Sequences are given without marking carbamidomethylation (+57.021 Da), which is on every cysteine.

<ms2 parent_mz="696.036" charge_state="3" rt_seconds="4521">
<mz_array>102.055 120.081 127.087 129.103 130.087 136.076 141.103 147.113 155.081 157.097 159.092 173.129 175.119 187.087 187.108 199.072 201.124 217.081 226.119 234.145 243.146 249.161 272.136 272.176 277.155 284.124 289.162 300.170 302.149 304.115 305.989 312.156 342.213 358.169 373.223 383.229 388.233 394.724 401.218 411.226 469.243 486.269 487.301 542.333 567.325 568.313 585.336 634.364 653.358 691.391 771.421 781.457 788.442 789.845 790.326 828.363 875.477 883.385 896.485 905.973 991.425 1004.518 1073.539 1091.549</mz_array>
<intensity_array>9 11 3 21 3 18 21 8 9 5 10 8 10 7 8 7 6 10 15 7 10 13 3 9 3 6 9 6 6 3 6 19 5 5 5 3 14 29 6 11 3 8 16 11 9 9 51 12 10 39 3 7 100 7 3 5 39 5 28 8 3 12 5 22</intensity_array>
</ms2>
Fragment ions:
175.119 → y1
289.162 → y2
388.233 → y3
487.301 → y4
634.364 → y5
691.391 → y6
788.442 → y7
394.724 → y7++
875.477 → y8
1004.518 → y9
1091.549 → y10
358.169 → b3
486.269 → b4
585.336 → b5
781.457 → b7
896.485 → b8
272.136 → y2-NH3
771.421 → y7-NH3
1073.539 → y10-H2O
226.119 → b2-H2O
469.243 → b4-NH3
567.325 → b5-H2O
568.313 → b5-NH3
127.087 → internal PG-CO
155.081 → internal PG
187.108 → internal VS
199.072 → internal SE-H2O
217.081 → internal SE
243.146 → internal NK
302.149 → internal PGF
304.115 → internal SES
312.156 → internal PVD
342.213 → internal NKV
401.218 → internal PGFV
411.226 → internal VPVD
102.055 → imm. E
120.081 → imm. F
Interpretation: (+43.01)-SINKVPVDVSESPGFVVNR (good, 90%)
Calculated monoisotopic mass: 2085.0855 Da
Matched intensity: 73%
Protein: 3-hydroxybutyryl-CoA dehydrogenase (hbd, P45364)
Location: 170-188
Precursor neutral mass: 2085.086 Da
Order not shown by the fragments: S1-N3, P6-V7

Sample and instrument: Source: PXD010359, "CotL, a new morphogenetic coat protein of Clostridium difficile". This one is from Clostridioides difficile 630. Spore protein pellets in 8 M urea/100 mM NH4HCO3, sonicated, reduced (TCEP), alkylated (iodoacetamide), digested with Lys-C then trypsin, C18 desalted; nLC-1000 coupled to Q Exactive HF, DDA. Sample details: strain: 630; material: spores; extract: total spore proteins, urea 8 M. The digesting enzyme was trypsin. Instrument used: Q Exactive HF. Fragmentation used: HCD.